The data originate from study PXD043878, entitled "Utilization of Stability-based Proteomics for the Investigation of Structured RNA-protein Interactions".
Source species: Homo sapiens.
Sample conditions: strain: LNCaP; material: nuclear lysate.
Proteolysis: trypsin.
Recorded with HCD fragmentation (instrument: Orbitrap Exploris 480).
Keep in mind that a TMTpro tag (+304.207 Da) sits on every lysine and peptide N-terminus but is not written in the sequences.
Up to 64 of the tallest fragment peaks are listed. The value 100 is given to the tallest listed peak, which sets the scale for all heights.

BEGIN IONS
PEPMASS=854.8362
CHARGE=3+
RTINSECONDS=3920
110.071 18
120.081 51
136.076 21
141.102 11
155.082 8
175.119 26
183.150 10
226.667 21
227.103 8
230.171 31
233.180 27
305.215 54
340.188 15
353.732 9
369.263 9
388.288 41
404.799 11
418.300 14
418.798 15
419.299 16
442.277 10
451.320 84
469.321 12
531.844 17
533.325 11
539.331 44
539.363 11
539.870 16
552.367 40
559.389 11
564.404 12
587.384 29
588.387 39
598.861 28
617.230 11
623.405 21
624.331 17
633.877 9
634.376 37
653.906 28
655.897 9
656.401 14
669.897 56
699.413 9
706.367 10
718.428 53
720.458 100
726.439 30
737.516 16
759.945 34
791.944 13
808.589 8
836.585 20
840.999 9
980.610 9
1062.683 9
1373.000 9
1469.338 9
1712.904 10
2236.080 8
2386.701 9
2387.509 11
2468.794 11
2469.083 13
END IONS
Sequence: KVPELMEM(ox)FLPATK
Confidence in the match: high
Also possible: none close
Formula: C99[13C]21H199N19[15N]6O30S2
Error: +3.3 ppm
Cleavages seen: 11 of 13
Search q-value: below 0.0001
From protein: AP-1 complex subunit gamma-1 (AP1G1, O43747)
Ions assigned:
ion	m/z
imm(F)	120.081
intact tag	305.215
PEL internal	340.188
b1(2+)	369.263
b2(2+)	418.798
b2(2+) M+1	419.299
y1	451.320
b4(2+)	531.844
y2	552.367
b5(2+)	588.387
y3	623.405
b6(2+)	653.906
b7(2+)	718.428
y4	720.458
b1	737.516
b8(2+)	791.944
a2	808.589
b2	836.585
y6	980.610
b4	1062.683